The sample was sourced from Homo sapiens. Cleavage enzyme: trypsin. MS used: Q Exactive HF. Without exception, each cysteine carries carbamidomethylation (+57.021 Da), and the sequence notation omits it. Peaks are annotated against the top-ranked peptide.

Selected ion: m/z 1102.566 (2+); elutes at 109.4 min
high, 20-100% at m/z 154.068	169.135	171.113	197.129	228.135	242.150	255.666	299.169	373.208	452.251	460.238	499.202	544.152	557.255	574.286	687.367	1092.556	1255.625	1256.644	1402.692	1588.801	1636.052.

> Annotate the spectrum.
171.113: b2
228.135: internal-LN
242.150: b3
299.169: internal-ALN
373.208: y3
452.251: b5-NH3
460.238: y4
557.255: y5-NH3
574.286: y5
687.367: y6
1092.556: y9
1255.625: y10
1402.692: y11
1588.801: y13

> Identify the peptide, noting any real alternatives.
GLALNFSVFYYEILNSPEK
Confidence in the match: almost certain, 99%

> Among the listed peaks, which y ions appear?
y3, y4, y5, y6, y9, y10, y11 and y13.